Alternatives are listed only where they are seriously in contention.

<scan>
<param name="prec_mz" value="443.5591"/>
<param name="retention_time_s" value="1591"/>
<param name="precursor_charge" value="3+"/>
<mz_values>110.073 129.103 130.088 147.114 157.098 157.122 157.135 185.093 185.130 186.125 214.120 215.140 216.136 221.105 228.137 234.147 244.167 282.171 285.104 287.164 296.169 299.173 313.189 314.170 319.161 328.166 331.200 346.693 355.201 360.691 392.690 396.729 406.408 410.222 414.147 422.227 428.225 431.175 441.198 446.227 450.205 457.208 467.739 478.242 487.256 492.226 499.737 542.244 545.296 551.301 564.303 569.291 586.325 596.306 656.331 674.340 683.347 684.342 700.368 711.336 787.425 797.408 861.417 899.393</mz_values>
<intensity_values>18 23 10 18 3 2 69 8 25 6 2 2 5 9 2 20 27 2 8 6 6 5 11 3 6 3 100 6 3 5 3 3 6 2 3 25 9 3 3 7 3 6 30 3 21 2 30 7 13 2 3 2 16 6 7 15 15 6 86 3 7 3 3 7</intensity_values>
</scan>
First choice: HM[Oxidation]EKLEVDPSK
Confidence: firm, 99%
Alternatives: none close
Modifications: oxidation on M2 | Formula: C56H93N15O20S | Explained intensity: 48% | Cleavages seen: 10 of 10 | From protein: Dynein axonemal assembly factor 11 (DNAAF11, Q86X45) | Position in protein: 412-422
Annotation:
331.200: y3+
499.737: b8++
422.227: prec-CH4SO+++
129.103: y1-H2O+
234.147: y2+
110.073: H immonium
147.114: y1+
674.340: y6+
545.296: y5+
313.189: y3-H2O+
130.088: y1-NH3+
221.105: b2-CH4SO+
285.104: b2+
787.425: y7+
446.227: y4+
542.244: b4+
656.331: y6-H2O+
596.306: y10++
319.161: b5-H2O++
216.136: y2-H2O+
314.170: y3-NH3+
392.690: b6++
328.166: b5++
441.198: int. EVDP
157.098: y3-H2O++
478.242: b4-CH4SO+
564.303: y10-CH4SO++
414.147: b3+
Probable co-eluting peptide: ALNVNEPK [z=2] - b2+ 185.130, y2+ 244.167, b3+ 299.173, y4+ 487.256, y5+ 586.325, y6+ 700.368

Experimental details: Biological source: Homo sapiens. For digestion, trypsin was used. MS/MS fragmentation: HCD.